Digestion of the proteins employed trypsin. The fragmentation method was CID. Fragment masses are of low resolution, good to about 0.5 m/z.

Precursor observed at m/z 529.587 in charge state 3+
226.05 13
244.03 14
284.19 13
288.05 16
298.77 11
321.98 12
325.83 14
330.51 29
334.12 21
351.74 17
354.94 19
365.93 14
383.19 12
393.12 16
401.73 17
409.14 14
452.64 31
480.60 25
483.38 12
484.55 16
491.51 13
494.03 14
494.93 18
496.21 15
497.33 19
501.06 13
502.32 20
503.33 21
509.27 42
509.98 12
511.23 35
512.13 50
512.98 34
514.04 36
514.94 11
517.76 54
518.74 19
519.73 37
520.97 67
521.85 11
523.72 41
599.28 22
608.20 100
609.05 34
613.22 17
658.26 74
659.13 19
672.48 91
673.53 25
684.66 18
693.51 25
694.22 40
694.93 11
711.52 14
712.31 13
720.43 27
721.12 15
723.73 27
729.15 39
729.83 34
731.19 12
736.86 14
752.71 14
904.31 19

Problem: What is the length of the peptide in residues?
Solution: The peptide has 14 residues.

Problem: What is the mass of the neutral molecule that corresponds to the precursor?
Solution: Take the m/z, subtract 1.00728, multiply what remains by 3, and you get 1585.739 Da.

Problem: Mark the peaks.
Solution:
  244.03 b2
  409.14 y7(2+)
  452.64 y8(2+)
  501.06 b9(2+)
  503.33 y9(2+)
  523.72 precursor-18(3+)
  608.20 y11(2+)
  672.48 y12(2+)
  721.12 b13(2+)
  736.86 y13(2+)
  904.31 y8

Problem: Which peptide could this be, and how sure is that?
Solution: NEKPLTSDDHCSLK (confidence 0.99)